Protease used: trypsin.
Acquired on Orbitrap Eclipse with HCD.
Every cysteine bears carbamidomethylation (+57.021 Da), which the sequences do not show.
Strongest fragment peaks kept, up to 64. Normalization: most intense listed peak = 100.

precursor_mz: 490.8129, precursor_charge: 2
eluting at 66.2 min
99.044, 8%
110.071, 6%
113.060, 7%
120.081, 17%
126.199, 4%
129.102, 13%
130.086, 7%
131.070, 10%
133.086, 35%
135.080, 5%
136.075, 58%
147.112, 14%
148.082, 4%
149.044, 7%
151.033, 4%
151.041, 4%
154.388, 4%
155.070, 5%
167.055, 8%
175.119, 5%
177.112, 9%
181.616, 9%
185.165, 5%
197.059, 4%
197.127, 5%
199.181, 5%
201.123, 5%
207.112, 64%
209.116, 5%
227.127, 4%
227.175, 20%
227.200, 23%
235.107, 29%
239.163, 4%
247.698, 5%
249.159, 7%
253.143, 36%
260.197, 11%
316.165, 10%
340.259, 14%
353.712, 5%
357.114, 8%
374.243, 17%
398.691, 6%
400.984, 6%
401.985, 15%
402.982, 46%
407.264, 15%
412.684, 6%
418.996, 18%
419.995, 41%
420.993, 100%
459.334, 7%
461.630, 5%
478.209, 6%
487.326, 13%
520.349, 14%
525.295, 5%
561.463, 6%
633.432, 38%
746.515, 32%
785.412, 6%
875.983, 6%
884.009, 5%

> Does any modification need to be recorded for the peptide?
No.

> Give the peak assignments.
mz,ion
147.112,y1
260.197,y2
407.264,y3
520.349,y4
633.432,y5
746.515,y6
235.107,b2
129.102,y1-H2O
130.086,y1-NH3
207.112,a2
340.259,ILL internal
374.243,LLF internal
487.326,ILLF internal
120.081,imm(F)
136.075,imm(Y)

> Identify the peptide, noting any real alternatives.
AYILLFLK [secure]

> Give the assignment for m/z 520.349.
m/z 520.349 corresponds to y4, i.e. the last 4 residues (LFLK), charge 1+.